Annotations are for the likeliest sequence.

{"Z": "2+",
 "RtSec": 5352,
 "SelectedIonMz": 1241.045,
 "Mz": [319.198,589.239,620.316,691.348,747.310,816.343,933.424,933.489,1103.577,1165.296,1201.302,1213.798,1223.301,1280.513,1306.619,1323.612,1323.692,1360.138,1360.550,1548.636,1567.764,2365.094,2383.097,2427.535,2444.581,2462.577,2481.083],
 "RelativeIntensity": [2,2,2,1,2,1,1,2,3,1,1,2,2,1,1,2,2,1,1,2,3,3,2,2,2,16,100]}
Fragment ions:
y3: 319.198
y6: 620.316
y7: 691.348
y12: 1103.577
y16: 1567.764
b6: 589.239
b8: 747.310
b15: 1548.636
y14-NH3: 1306.619
b9-H3PO4: 816.343
b13-H3PO4: 1280.513
Top hit: SGSELDGTS[+79.9663]PFGYGLGNAASDVTAK
Estimated confidence: strong, 90%
Molecular formula: C102H158N27O43P | Monoisotopic mass: 2480.0744 Da | Intensity explained: 13% | Backbone bonds with an ion: 8 of 24 | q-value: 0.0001 | Precursor neutral mass: 2480.075 Da | Order not shown by the fragments: S1-D6, G7-T8, P10-Y13, G14-L15, G16-A18, S20-V22, T23-K25

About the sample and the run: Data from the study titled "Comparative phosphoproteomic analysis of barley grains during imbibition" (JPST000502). Digestion protease: trypsin. The instrument was TripleTOF 5600.